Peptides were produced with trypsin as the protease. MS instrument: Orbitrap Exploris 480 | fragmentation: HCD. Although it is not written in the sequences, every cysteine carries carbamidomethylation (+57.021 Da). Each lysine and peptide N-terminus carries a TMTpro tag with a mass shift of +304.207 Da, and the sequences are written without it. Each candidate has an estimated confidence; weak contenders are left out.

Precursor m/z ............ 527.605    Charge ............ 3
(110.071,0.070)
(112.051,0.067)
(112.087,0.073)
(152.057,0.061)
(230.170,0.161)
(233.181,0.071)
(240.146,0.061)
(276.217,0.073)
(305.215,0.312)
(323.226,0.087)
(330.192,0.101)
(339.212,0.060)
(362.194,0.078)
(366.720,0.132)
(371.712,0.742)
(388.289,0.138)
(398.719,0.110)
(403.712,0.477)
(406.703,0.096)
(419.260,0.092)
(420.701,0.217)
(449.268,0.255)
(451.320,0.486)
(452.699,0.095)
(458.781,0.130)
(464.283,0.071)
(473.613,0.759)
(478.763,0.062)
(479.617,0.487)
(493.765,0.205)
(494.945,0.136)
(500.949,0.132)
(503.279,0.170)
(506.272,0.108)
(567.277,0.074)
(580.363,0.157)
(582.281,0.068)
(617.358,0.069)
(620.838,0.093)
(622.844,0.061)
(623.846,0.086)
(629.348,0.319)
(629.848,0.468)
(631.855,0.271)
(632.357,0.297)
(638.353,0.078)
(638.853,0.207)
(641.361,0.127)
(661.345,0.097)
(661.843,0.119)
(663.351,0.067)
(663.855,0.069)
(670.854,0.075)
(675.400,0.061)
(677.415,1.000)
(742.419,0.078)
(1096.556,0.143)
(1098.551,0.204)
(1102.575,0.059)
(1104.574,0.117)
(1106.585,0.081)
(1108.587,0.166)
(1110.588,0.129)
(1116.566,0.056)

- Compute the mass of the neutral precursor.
  With 1.00728 as the proton mass, (m/z − 1.00728) × 3 = 1579.793 Da.

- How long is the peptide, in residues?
  7 residues.

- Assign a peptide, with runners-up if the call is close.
  M(ox)DRT(ph)PEK
Posterior probability: 0.99

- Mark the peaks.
  y1 +K 451.320
y2 +E 580.363
y3 +P 677.415
y3(2+) 339.212
b2 +M(ox)D 567.277
b3(2+) +R 362.194
b4(2+) +T(ph) 452.699
y5-H3PO4(2+) 458.781
b2-CH4SO 503.279
b4-H3PO4(2+) 403.712
precursor-H3PO4(3+) 494.945
precursor-CH4SO(3+) 506.272
Imm-R-NH3 112.087
whole tag 305.215